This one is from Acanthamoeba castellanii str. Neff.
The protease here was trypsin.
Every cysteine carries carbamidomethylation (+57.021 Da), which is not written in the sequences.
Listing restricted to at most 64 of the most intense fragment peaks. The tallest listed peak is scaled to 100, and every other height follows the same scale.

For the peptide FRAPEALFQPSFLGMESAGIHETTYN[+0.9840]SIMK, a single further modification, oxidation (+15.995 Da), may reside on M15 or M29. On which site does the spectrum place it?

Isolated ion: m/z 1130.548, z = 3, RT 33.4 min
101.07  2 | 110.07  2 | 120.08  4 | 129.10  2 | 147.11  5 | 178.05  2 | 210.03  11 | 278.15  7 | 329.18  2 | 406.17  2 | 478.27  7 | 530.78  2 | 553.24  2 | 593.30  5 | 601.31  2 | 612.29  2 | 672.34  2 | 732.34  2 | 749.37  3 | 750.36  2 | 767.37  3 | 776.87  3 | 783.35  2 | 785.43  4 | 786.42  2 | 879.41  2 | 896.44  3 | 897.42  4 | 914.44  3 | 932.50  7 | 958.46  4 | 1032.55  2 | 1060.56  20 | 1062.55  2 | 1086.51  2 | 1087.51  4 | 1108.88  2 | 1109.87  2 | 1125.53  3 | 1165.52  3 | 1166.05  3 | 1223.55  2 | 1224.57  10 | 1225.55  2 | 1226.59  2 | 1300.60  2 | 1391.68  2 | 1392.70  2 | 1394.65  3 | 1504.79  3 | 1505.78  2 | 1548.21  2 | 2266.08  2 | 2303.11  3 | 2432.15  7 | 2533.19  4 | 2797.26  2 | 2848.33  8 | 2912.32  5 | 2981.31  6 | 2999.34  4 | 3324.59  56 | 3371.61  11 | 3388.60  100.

The modification sits at M15, so the peptide is FRAPEALFQPSFLGM[+15.9949]ESAGIHETTYN[+0.9840]SIMK. The observation of y2 at 278.15, y4 at 478.27 and y10 at 1224.57 is consistent with M15 and inconsistent with M29.

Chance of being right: 99%
Explained peaks: 101.07 -> immonium Q, 110.07 -> immonium H, 120.08 -> immonium F, 129.10 -> y1-H2O, 147.11 -> y1, 278.15 -> y2, 329.18 -> int(SAGI), 478.27 -> y4, 530.78 -> b9++, 593.30 -> y5, 601.31 -> b5, 672.34 -> b6, 776.87 -> y14++, 785.43 -> b7, 932.50 -> b8, 958.46 -> y8, 1060.56 -> b9, 1087.51 -> y9, 1165.52 -> y21++, 1224.57 -> y10, 1394.65 -> y12, 1504.79 -> b13, 1548.21 -> b28-NH3++, 2266.08 -> y21-CH4SO, 2303.11 -> b21, 2432.15 -> b22, 2533.19 -> b23, 2912.32 -> b26, 2999.34 -> b27